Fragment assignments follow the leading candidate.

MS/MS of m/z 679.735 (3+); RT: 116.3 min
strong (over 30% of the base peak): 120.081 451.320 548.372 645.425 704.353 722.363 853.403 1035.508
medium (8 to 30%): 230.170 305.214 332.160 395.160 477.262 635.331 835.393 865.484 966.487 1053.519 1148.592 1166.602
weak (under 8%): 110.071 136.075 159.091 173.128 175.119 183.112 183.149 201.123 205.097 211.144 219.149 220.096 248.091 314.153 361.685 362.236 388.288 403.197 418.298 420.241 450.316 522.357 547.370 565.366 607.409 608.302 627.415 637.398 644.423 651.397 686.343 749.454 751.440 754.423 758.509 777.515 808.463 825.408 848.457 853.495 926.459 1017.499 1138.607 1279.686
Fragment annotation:
173.128  IS-28 internal
183.112  IS-18 internal
183.149  IP-28 internal
201.123  IS internal
211.144  IP internal
305.214  tag ion
362.236  b1
451.320  y1
477.262  b2
548.372  y2
627.415  y3-18
635.331  b4
645.425  y3
704.353  b5-18
722.363  b5
758.509  y4
825.408  a6
835.393  b6-18
853.403  b6
966.487  b7
1035.508  b8-18
1053.519  b8
1138.607  a9
1148.592  b9-18
1166.602  b9
1279.686  b10
First choice: [TMTpro]-GN[Deamidated]GTSMISLIIPPK[TMTpro]
Match probability: 99%
Molecular formula: C79[13C]14H159N17[15N]4O26S
Theoretical neutral mass: 2036.1837 Da
Explained intensity: 72%
Bonds covered: 12 of 13
Protein: Eukaryotic peptide chain release factor subunit 1 (Etf1, Q8BWY3)
Protein positions: 29-42
Taxon: Mus musculus

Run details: Organism(s): Mus musculus. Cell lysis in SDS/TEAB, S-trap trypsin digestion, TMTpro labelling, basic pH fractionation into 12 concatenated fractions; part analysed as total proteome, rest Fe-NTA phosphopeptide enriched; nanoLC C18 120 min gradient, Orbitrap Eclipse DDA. Sample conditions: material: chondrocytes; extract: total protein (unenriched); fraction: 07. The digest was prepared with trypsin.